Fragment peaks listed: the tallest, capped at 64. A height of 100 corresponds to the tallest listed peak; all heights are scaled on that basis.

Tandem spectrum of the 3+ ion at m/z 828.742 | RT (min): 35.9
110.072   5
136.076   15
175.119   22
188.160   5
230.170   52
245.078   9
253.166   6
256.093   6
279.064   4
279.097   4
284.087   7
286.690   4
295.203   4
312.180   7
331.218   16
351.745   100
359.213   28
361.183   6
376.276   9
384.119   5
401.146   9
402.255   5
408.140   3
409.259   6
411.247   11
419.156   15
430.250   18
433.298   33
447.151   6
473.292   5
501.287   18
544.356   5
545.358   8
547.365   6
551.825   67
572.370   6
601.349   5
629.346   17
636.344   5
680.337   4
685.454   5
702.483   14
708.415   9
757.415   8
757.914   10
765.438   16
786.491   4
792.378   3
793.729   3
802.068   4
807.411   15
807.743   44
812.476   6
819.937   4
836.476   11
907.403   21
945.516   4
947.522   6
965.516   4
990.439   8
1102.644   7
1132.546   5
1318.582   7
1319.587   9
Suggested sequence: (tmt)-EAAQM(diox)DM(ox)VNDGVEDLRGK(tmt)
Probability correct: 90%
Formula: C95[13C]8H172N26[15N]2O38S2; Calculated monoisotopic mass: 2483.2038 Da; Intensity explained: 62%; Cleavages seen: 12 of 17; Order not shown by the fragments: M7-D10, G11-E13
Labelled peaks: {"376.28": "y1", "433.30": "y2", "295.20": "y3^2", "702.48": "y4", "351.75": "y4^2", "409.26": "y5^2", "1102.64": "y8", "551.83": "y8^2", "359.21": "b1", "430.25": "b2", "501.29": "b3", "629.35": "b4", "792.38": "b5", "907.40": "b6", "572.37": "y3-NH3", "286.69": "y3-NH3^2", "685.45": "y4-NH3", "990.44": "b7-CH4SO", "1318.58": "b10-CH4SO", "331.22": "a1", "402.26": "a2", "473.29": "a3", "601.35": "a4", "807.41": "precursor-CH4SO^3", "245.08": "ED internal", "279.06": "M(diox)D internal", "230.17": "whole tag", "1319.59": "b10-CH4SO+i"}

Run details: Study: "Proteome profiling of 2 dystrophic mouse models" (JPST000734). Taxonomy: Mus musculus. Proteins were subjected to digestion with trypsin. Precursors were fragmented using HCD; instrument: Q Exactive.